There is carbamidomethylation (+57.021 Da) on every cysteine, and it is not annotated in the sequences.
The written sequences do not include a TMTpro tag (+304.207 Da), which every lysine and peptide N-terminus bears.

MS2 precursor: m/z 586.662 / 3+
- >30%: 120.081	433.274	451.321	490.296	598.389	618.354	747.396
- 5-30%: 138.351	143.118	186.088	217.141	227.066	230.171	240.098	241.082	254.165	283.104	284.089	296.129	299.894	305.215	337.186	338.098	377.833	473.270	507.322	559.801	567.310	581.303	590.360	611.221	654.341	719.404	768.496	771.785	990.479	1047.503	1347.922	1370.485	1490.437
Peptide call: QGQEQDGIFK - almost certain, 99%
PTMs: only the fixed ones; Elemental formula: C65[13C]14H126N16[15N]4O24; Monoisotopic mass: 1756.9605 Da; Bond coverage: 8 of 9; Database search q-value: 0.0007; Protein: NBAS subunit of NRZ tethering complex (Nbas, F1M0U5); Measured neutral mass: 1756.964 Da; Residues the ladder does not order: Q5-D6
Marked peaks: 451.321 y1 +K, 598.389 y2 +F, 768.496 y4 +GI, 433.274 b1 +Q, 490.296 b2 +G, 618.354 b3 +Q, 747.396 b4 +E, 990.479 b6 +QD, 1047.503 b7 +G, 473.270 b2-NH3, 590.360 a3, 719.404 a4, 186.088 int GQ, 120.081 immonium F, 305.215 whole tag

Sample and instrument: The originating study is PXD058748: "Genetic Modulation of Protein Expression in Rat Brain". Sample species: Rattus norvegicus. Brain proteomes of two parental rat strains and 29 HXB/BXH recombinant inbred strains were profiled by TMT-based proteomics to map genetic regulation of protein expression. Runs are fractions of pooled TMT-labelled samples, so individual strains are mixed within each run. Digested with trypsin. Fragmentation by HCD; spectra measured on Orbitrap Fusion.